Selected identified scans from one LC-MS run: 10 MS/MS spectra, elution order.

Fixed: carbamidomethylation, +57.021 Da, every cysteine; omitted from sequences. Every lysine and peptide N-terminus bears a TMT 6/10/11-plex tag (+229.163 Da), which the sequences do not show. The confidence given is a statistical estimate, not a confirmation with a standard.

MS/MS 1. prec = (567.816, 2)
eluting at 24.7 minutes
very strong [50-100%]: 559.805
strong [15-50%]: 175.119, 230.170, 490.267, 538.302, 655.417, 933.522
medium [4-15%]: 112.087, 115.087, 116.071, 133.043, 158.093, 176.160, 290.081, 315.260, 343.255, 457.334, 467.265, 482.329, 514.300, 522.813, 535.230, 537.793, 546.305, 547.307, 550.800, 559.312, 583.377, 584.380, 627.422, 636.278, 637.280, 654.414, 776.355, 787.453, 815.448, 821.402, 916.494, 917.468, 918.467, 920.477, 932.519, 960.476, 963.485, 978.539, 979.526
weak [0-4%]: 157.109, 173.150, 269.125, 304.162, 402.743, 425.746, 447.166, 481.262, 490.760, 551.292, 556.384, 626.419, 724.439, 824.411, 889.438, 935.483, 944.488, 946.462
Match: LRTACER
How sure: high
Share of listed intensity explained: 26%; Cleavages seen: 5 of 6; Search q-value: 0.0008; Measured neutral mass: 1133.617 Da
Peak labels:
| m/z | ion |
|---|---|
| 112.087 | imm. R-NH3 |
| 133.043 | imm. C(cam) |
| 157.109 | y1-H2O |
| 158.093 | y1-NH3 |
| 175.119 | y1 |
| 230.170 | tag ion |
| 304.162 | y2 |
| 315.260 | a1 |
| 343.255 | b1 |
| 447.166 | y3-NH3 |
| 482.329 | b2-NH3 |
| 535.230 | y4 |
| 583.377 | b3-NH3 |
| 636.278 | y5 |
| 654.414 | b4-NH3 |

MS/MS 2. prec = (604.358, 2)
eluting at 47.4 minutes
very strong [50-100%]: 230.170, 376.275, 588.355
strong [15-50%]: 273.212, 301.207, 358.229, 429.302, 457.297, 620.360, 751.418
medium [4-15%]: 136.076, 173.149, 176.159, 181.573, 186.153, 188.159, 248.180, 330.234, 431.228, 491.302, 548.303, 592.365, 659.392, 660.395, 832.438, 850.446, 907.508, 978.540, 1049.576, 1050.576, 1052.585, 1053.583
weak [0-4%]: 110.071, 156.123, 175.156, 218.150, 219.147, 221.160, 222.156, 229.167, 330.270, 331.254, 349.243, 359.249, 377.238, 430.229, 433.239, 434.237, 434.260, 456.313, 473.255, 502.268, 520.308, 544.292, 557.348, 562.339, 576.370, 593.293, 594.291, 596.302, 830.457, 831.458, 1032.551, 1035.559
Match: AGVYPDK
How sure: high
Share of listed intensity explained: 72%; Cleavages seen: 6 of 6; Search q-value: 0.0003; Source protein: Dynamin-3 (Dnm3, Q8BZ98); Measured neutral mass: 1206.701 Da
Peak labels:
| m/z | ion |
|---|---|
| 136.076 | imm. Y |
| 230.170 | tag ion |
| 273.212 | a1 |
| 301.207 | b1 |
| 330.234 | a2 |
| 358.229 | b2 |
| 359.249 | y1-NH3 |
| 376.275 | y1 |
| 429.302 | a3 |
| 457.297 | b3 |
| 491.302 | y2 |
| 588.355 | y3 |
| 592.365 | a4 |
| 620.360 | b4 |
| 751.418 | y4 |
| 832.438 | b6 |
| 907.508 | y6 |
Probable second peptide in the scan: FGNPGEK, 2+, precursor 603.85. Ions: b2 434.260, b3 548.303, y3 562.339, y4 659.392, y6 830.457

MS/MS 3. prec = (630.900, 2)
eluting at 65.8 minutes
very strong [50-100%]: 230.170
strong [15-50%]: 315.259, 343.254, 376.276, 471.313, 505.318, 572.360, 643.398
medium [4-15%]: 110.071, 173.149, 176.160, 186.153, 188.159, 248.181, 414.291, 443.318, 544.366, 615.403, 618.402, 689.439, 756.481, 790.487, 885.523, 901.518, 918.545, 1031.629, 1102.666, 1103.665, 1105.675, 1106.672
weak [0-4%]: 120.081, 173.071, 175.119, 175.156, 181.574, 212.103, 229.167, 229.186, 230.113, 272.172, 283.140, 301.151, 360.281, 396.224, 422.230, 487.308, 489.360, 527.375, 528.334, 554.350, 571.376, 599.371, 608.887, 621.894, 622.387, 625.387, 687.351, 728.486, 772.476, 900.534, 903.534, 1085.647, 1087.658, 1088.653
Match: LQTAIEK
How sure: fairly high
Share of listed intensity explained: 73%; Cleavages seen: 6 of 6; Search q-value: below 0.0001; Measured neutral mass: 1259.785 Da
Peak labels:
| m/z | ion |
|---|---|
| 212.103 | int. QT-H2O |
| 230.113 | int. QT |
| 230.170 | tag ion |
| 283.140 | int. QTA-H2O |
| 301.151 | int. QTA |
| 315.259 | a1 |
| 343.254 | b1 |
| 376.276 | y1 |
| 443.318 | a2 |
| 471.313 | b2 |
| 487.308 | y2-H2O |
| 505.318 | y2 |
| 544.366 | a3 |
| 554.350 | b3-H2O |
| 572.360 | b3 |
| 615.403 | a4 |
| 618.402 | y3 |
| 621.894 | precursor-H2O(2+) |
| 622.387 | precursor-NH3(2+) |
| 625.387 | b4-H2O |
| 643.398 | b4 |
| 689.439 | y4 |
| 728.486 | a5 |
| 756.481 | b5 |
| 772.476 | y5-H2O |
| 790.487 | y5 |
| 885.523 | b6 |
| 900.534 | y6-H2O |
| 901.518 | y6-NH3 |
| 918.545 | y6 |

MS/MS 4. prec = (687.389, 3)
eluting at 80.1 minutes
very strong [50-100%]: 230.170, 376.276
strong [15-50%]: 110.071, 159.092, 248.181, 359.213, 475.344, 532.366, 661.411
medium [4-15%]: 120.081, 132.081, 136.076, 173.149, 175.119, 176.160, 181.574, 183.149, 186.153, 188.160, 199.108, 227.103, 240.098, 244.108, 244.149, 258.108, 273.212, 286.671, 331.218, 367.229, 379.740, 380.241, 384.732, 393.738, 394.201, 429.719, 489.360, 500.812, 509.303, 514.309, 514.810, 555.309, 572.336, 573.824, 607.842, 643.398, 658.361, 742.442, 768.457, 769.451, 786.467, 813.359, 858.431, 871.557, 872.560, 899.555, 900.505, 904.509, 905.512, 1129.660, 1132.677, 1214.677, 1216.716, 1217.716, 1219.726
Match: RGEITIQEGWEGVK
How sure: high
Share of listed intensity explained: 52%; Cleavages seen: 9 of 13; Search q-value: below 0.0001; Source protein: Ras-related protein Rab-39B (Rab39b, Q8BHC1); Measured neutral mass: 2059.145 Da
Peak labels:
| m/z | ion |
|---|---|
| 159.092 | imm. W |
| 230.170 | tag ion |
| 286.671 | b3(2+) |
| 376.276 | y1 |
| 384.732 | b5-H2O(2+) |
| 393.738 | b5(2+) |
| 475.344 | y2 |
| 514.309 | b7(2+) |
| 532.366 | y3 |
| 555.309 | b3-NH3 |
| 572.336 | b3 |
| 643.398 | y4-H2O |
| 661.411 | y4 |
| 768.457 | b5-H2O |
| 786.467 | b5 |
| 871.557 | a6 |
| 872.560 | a6 iso1 |
| 899.555 | b6 |
| 904.509 | y6 |
| 905.512 | y6 iso1 |

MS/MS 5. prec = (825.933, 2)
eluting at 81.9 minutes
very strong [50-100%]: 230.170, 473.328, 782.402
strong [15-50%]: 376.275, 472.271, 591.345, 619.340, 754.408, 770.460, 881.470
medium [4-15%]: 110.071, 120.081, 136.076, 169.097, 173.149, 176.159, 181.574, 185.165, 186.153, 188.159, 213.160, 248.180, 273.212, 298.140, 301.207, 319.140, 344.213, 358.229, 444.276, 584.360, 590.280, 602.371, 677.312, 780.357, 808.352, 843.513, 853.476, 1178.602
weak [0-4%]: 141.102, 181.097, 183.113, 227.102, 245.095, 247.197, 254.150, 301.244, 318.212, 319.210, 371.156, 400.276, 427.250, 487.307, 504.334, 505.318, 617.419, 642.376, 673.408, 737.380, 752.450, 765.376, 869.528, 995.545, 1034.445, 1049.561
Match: NMDSMPELQK
How sure: fairly high
Share of listed intensity explained: 24%; Cleavages seen: 7 of 9; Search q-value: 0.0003; Source protein: Regulator of nonsense transcripts 1 (Upf1, Q9EPU0); Measured neutral mass: 1649.851 Da
Peak labels:
| m/z | ion |
|---|---|
| 230.170 | tag ion |
| 344.213 | b1 |
| 376.275 | y1 |
| 487.307 | y2-NH3 |
| 504.334 | y2 |
| 590.280 | b3 |
| 617.419 | y3 |
| 677.312 | b4 |
| 780.357 | a5 |
| 808.352 | b5 |
| 843.513 | y5 |
| 1034.445 | b7 |
Probable second peptide in the scan: AGNFYVPAEPK, 2+, precursor 825.97. Ions: b2 358.229, b3 472.271, y2 473.328, y3 602.371, b4 619.340, y4 673.408, y5 770.460, b5 782.402, y6 869.528, b6 881.470, b8 1049.561, b9 1178.602

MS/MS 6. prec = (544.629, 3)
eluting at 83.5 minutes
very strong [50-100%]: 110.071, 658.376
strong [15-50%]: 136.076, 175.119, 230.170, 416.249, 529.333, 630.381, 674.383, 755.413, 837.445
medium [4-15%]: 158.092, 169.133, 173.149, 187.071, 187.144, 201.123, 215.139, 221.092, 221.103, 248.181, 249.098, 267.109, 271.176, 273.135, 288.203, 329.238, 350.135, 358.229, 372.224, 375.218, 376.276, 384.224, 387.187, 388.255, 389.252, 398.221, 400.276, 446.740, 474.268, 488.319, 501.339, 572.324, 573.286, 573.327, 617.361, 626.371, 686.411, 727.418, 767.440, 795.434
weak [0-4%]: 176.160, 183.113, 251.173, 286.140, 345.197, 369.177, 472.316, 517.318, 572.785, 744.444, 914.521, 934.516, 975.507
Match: WIEHYGEVTLR
How sure: high
Share of listed intensity explained: 80%; Cleavages seen: 10 of 10; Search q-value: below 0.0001; Source protein: Oxysterol-binding protein-related protein 6 (Osbpl6, Q8BXR9); Measured neutral mass: 1630.865 Da
Peak labels:
| m/z | ion |
|---|---|
| 110.071 | imm. H |
| 136.076 | imm. Y |
| 158.092 | y1-NH3 |
| 175.119 | y1 |
| 183.113 | int. VT-H2O |
| 187.071 | int. GE |
| 187.144 | int. TL-CO |
| 201.123 | int. VT |
| 215.139 | int. TL |
| 221.092 | int. YG |
| 230.170 | tag ion |
| 249.098 | int. EH-H2O |
| 267.109 | int. EH |
| 271.176 | y2-NH3 |
| 286.140 | int. GEV |
| 288.203 | y2 |
| 350.135 | int. YGE |
| 372.224 | y3-NH3 |
| 387.187 | int. GEVT |
| 388.255 | a1 |
| 389.252 | y3 |
| 398.221 | b4(2+) |
| 416.249 | b1 |
| 488.319 | y4 |
| 501.339 | a2 |
| 529.333 | b2 |
| 572.785 | b7(2+) |
| 573.286 | b7(2+) iso1 |
| 617.361 | y5 |
| 630.381 | a3 |
| 658.376 | b3 |
| 674.383 | y6 |
| 767.440 | a4 |
| 795.434 | b4 |
| 837.445 | y7 |

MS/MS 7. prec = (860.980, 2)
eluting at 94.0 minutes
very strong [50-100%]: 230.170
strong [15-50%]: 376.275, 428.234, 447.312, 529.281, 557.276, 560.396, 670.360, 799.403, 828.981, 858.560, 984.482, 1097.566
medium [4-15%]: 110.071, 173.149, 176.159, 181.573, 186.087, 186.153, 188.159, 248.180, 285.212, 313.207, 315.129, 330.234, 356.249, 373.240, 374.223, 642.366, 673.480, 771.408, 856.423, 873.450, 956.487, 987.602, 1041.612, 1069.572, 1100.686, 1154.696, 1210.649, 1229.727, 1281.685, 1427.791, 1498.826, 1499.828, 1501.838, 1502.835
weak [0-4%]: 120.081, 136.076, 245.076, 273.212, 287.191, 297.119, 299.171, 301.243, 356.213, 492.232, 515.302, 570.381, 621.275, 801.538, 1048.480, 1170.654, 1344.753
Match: M[Oxidation]DELEGQLLAK
How sure: high
Share of listed intensity explained: 68%; Cleavages seen: 10 of 10; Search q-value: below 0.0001; Source protein: Pentraxin (PTX) domain-containing protein (Nptxr, Q3UH69); Measured neutral mass: 1719.945 Da
Peak labels:
| m/z | ion |
|---|---|
| 230.170 | tag ion |
| 297.119 | int. EGQ-H2O |
| 299.171 | int. GQL |
| 315.129 | int. EGQ |
| 376.275 | y1 |
| 428.234 | b2-CH4SO |
| 447.312 | y2 |
| 492.232 | b2 |
| 557.276 | b3-CH4SO |
| 560.396 | y3 |
| 621.275 | b3 |
| 670.360 | b4-CH4SO |
| 673.480 | y4 |
| 799.403 | b5-CH4SO |
| 801.538 | y5 |
| 828.981 | precursor-CH4SO(2+) |
| 856.423 | b6-CH4SO |
| 858.560 | y6 |
| 984.482 | b7-CH4SO |
| 987.602 | y7 |
| 1048.480 | b7 |
| 1097.566 | b8-CH4SO |
| 1100.686 | y8 |
| 1210.649 | b9-CH4SO |
| 1229.727 | y9 |
| 1281.685 | b10-CH4SO |
| 1344.753 | y10 |

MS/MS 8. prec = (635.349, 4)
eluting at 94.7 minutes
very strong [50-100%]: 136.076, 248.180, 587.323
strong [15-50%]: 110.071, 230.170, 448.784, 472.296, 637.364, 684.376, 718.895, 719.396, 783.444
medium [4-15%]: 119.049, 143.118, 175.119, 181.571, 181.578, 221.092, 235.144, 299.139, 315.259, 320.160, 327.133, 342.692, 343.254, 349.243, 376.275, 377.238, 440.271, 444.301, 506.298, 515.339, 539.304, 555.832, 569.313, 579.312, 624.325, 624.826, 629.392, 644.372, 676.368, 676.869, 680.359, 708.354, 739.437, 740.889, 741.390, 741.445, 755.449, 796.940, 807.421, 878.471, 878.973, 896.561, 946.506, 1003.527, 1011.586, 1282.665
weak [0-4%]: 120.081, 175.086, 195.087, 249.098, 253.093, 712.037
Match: IEDPVYGVYYVDHINRK
How sure: high
Share of listed intensity explained: 73%; Cleavages seen: 13 of 16; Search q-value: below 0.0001; Source protein: Membrane-associated guanylate kinase, WW and PDZ domain-containing protein 1 (Magi1, Q6RHR9); Measured neutral mass: 2537.367 Da
Peak labels:
| m/z | ion |
|---|---|
| 110.071 | imm. H |
| 136.076 | imm. Y |
| 221.092 | int. YG |
| 230.170 | tag ion |
| 253.093 | int. DH |
| 299.139 | int. YY-CO |
| 315.259 | a1 |
| 320.160 | int. VYG |
| 327.133 | int. YY |
| 343.254 | b1 |
| 376.275 | y1 |
| 440.271 | y5-NH3(2+) |
| 444.301 | a2 |
| 448.784 | y5(2+) |
| 472.296 | b2 |
| 506.298 | y6(2+) |
| 555.832 | y7(2+) |
| 569.313 | b3-H2O |
| 587.323 | b3 |
| 629.392 | y3-NH3 |
| 637.364 | y8(2+) |
| 684.376 | b4 |
| 718.895 | y9(2+) |
| 719.396 | y9(2+) iso1 |
| 755.449 | a5 |
| 783.444 | b5 |
| 796.940 | y11(2+) |
| 878.471 | y12(2+) |
| 878.973 | y12(2+) iso1 |
| 896.561 | y5 |
| 946.506 | b6 |
| 1003.527 | b7 |
| 1011.586 | y6 |

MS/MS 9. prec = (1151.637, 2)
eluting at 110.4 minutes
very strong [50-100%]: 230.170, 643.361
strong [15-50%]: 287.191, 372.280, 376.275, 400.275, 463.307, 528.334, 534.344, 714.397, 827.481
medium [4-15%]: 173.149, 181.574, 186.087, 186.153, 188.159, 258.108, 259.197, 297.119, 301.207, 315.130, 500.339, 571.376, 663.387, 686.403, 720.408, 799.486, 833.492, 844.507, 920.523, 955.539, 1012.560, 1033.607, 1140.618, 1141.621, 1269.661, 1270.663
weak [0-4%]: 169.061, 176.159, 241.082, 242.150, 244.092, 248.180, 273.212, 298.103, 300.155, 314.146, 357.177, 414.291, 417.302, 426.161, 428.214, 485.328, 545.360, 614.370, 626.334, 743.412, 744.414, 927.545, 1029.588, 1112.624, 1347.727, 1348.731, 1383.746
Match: GLQDALQGQELSLGEASK
How sure: high
Share of listed intensity explained: 85%; Cleavages seen: 17 of 17; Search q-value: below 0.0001; Source protein: Spectrin beta chain, erythrocytic (Sptb, P15508); Measured neutral mass: 2301.259 Da
Peak labels:
| m/z | ion |
|---|---|
| 186.087 | int. QG |
| 230.170 | tag ion |
| 242.150 | int. LQ |
| 244.092 | int. QD |
| 258.108 | int. QE |
| 259.197 | a1 |
| 287.191 | b1 |
| 300.155 | int. DAL |
| 314.146 | int. QGQ |
| 315.130 | int. QDA |
| 357.177 | int. LQD |
| 372.280 | a2 |
| 376.275 | y1 |
| 400.275 | b2 |
| 428.214 | int. LQDA |
| 463.307 | y2 |
| 500.339 | a3 |
| 528.334 | b3 |
| 534.344 | y3 |
| 626.334 | b4-NH3 |
| 643.361 | b4 |
| 663.387 | y4 |
| 686.403 | a5 |
| 714.397 | b5 |
| 720.408 | y5 |
| 799.486 | a6 |
| 827.481 | b6 |
| 833.492 | y6 |
| 920.523 | y7 |
| 927.545 | a7 |
| 955.539 | b7 |
| 1012.560 | b8 |
| 1033.607 | y8 |
| 1112.624 | a9 |
| 1140.618 | b9 |
| 1141.621 | b9 iso1 |
| 1269.661 | b10 |
| 1270.663 | b10 iso1 |
| 1347.727 | y11 |
| 1348.731 | y11 iso1 |

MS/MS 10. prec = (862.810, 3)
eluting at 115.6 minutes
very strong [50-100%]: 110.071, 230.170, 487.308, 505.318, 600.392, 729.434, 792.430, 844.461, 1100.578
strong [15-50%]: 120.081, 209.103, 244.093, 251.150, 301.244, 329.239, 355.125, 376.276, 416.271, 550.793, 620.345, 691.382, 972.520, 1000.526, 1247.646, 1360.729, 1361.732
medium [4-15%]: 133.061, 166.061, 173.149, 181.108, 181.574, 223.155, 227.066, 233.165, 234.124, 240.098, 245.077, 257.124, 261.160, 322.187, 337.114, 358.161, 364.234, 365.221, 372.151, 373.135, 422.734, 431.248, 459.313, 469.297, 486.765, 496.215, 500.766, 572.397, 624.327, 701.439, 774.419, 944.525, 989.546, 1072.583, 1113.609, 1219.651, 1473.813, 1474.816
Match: VSALEDQQFLIIHATADEK
How sure: high
Share of listed intensity explained: 90%; Cleavages seen: 17 of 18; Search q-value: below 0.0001; Source protein: A-type potassium channel modulatory protein DPP6 (Dpp6, Q9Z218); Measured neutral mass: 2585.408 Da
Peak labels:
| m/z | ion |
|---|---|
| 110.071 | imm. H |
| 120.081 | imm. F |
| 181.108 | int. HA-CO |
| 209.103 | int. HA |
| 223.155 | int. IH-CO |
| 227.066 | int. ED-H2O |
| 230.170 | tag ion |
| 233.165 | int. FL-CO |
| 244.093 | int. DQ |
| 245.077 | int. ED |
| 251.150 | int. IH |
| 257.124 | int. QQ |
| 261.160 | int. FL |
| 301.244 | a1 |
| 322.187 | int. IHA |
| 329.239 | b1 |
| 355.125 | int. EDQ-H2O |
| 358.161 | int. LED |
| 364.234 | int. IIH |
| 372.151 | int. DQQ |
| 373.135 | int. EDQ |
| 376.276 | y1 |
| 416.271 | b2 |
| 459.313 | a3 |
| 469.297 | b3-H2O |
| 487.308 | b3 |
| 500.766 | y7(2+) |
| 505.318 | y2 |
| 572.397 | a4 |
| 600.392 | b4 |
| 620.345 | y3 |
| 691.382 | y4 |
| 701.439 | a5 |
| 729.434 | b5 |
| 774.419 | y5-H2O |
| 792.430 | y5 |
| 844.461 | b6 |
| 944.525 | a7 |
| 972.520 | b7 |
| 1000.526 | y7 |
| 1072.583 | a8 |
| 1100.578 | b8 |
| 1113.609 | y8 |
| 1219.651 | a9 |
| 1247.646 | b9 |
| 1360.729 | b10 |
| 1361.732 | b10 iso1 |
| 1473.813 | b11 |
| 1474.816 | b11 iso1 |

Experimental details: Source species: Mus musculus. The sample: strain: C57BL/6J background; material: hippocampus; time: postnatal day 20; extract: total proteome (phospho-enrichment flow-through), high-pH reversed-phase fraction; tmt mix: 5 control and 5 Ndr1/2 double knockout hippocampi; fraction: high-pH fraction 4. Cleaved with trypsin. Tandem mass spectra were obtained on Orbitrap Eclipse by means of HCD fragmentation.